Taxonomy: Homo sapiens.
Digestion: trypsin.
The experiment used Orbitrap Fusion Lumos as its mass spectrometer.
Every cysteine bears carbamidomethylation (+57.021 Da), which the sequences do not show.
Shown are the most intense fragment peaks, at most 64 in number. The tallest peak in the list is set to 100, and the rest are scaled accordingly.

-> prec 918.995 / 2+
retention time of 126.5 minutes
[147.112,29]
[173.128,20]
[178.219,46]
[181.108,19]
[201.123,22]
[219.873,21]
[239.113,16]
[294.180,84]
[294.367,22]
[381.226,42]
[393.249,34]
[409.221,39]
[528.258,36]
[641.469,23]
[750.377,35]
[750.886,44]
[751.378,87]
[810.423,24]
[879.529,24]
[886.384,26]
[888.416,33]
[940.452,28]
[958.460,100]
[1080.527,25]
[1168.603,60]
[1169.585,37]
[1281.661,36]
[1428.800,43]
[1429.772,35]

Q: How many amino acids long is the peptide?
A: 16 amino acid residues.

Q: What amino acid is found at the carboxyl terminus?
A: K, that is, lysine.

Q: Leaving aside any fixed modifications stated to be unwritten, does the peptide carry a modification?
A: Negative.

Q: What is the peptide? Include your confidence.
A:
1) SIAHTETFAPILYVFK (high, 99%)

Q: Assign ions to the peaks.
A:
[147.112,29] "y1"
[173.128,20] "a2"
[178.219,46] "n/a"
[181.108,19] "n/a"
[201.123,22] "b2"
[219.873,21] "n/a"
[239.113,16] "int(HT)"
[294.180,84] "y2"
[294.367,22] "n/a"
[381.226,42] "a4"
[393.249,34] "y3"
[409.221,39] "b4"
[528.258,36] "b10^2+"
[641.469,23] "n/a"
[750.377,35] "n/a"
[750.886,44] "n/a"
[751.378,87] "n/a"
[810.423,24] "y14-17^2+"
[879.529,24] "y7"
[886.384,26] "n/a"
[888.416,33] "n/a"
[940.452,28] "b9-18"
[958.460,100] "b9"
[1080.527,25] "n/a"
[1168.603,60] "b11"
[1169.585,37] "n/a"
[1281.661,36] "b12"
[1428.800,43] "n/a"
[1429.772,35] "n/a"

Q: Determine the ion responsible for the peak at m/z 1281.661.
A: The peak at m/z 1281.661 is assigned to b12, which represents the first 12 residues (SIAHTETFAPIL), charge 1+.

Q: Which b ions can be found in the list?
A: b2, b4, b9, b10, b11 and b12.

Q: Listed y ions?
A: y1, y2, y3 and y7.

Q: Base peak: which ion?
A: The peak at m/z 958.460 is assigned to b9, which represents the first 9 residues (SIAHTETFA), charge 1+.